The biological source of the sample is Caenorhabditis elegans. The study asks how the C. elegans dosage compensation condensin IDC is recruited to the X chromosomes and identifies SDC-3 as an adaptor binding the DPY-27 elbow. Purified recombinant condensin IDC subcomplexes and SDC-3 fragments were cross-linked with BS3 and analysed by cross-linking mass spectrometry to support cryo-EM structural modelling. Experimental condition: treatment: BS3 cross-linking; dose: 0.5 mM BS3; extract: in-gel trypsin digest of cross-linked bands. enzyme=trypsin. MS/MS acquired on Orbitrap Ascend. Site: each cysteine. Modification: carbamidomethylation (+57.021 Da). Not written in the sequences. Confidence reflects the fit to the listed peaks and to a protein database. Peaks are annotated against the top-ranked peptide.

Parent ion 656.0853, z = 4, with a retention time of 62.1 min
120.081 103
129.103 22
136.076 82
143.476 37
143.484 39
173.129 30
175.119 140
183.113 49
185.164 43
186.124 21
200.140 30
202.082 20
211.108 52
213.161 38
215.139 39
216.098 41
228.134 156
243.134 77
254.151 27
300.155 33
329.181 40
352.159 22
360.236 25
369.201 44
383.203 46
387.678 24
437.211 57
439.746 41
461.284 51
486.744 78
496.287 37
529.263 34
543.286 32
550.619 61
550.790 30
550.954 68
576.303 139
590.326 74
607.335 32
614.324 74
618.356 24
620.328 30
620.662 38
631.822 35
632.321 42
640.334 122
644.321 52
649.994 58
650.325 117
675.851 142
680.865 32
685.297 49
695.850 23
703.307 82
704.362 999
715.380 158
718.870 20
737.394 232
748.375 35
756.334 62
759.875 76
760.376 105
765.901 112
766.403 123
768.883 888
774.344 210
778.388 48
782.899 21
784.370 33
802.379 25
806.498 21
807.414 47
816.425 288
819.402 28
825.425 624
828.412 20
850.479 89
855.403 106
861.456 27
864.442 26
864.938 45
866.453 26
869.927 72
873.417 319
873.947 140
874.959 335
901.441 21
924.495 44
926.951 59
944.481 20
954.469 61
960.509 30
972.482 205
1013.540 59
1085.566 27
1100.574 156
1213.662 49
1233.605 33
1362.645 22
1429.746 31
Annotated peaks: no assignments
Call: unknown